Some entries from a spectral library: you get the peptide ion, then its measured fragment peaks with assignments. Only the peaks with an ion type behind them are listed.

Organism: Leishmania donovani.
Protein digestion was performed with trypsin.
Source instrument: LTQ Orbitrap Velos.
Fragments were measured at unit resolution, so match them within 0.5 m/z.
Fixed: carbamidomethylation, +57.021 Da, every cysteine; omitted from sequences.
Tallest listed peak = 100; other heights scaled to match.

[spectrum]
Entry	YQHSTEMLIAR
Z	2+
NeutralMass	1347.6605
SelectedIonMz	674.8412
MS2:
920.5;100 y8+
1057.6;49 y9+
833.5;32 y7+
429.1;19 b3+
516.4;19 b4+
603.4;16 y5+
411.1;15 b3-H2O+
275.2;11 b2-NH3+
292.1;10 b2+
902.6;9 y8-H2O+
877.2;8 b7+
1040.7;8 y9-NH3+
Posterior probability: 0.99